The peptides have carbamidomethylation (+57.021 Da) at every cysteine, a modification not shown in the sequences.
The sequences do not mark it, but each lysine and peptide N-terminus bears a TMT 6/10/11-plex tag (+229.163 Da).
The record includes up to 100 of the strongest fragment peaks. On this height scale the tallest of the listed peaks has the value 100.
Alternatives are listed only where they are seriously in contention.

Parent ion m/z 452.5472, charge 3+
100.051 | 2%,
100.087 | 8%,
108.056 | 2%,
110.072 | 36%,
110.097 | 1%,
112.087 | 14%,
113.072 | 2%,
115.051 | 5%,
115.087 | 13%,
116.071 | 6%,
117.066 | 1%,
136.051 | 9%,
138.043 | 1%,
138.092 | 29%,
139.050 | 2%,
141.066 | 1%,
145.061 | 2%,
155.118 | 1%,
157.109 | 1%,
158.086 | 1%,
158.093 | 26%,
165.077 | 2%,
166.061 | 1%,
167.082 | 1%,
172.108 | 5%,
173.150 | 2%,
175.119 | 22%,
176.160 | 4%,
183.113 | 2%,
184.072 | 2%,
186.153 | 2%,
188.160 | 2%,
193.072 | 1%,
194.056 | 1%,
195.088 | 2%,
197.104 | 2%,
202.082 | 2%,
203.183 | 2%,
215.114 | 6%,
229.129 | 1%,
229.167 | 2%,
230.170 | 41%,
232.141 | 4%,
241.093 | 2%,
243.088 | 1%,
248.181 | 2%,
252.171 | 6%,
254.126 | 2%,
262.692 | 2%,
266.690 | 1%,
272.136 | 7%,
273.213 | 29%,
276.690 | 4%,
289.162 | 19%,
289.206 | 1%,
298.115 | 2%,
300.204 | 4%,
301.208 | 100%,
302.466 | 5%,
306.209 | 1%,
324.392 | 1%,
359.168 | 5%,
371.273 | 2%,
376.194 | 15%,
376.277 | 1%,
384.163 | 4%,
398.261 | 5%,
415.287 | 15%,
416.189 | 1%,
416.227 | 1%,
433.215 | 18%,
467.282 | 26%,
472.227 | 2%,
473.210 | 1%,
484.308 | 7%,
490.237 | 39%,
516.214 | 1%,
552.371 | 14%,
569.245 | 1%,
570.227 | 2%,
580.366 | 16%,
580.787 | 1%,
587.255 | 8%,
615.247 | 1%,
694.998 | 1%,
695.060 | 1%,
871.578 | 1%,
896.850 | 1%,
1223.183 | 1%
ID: unknown
Observed mass: 1354.620 Da

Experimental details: The biological source of the sample is Homo sapiens. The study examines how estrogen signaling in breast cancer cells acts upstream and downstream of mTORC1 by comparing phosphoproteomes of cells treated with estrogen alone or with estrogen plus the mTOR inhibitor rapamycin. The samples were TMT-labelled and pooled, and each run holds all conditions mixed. Cells digested with trypsin, TMT-labelled, phosphopeptide-enriched and fractionated; LC-MS/MS on a Q Exactive. Sample conditions: strain: MCF-7; material: cells; mixed conditions: estrogen; estrogen plus rapamycin. Mass spectrometer: Q Exactive.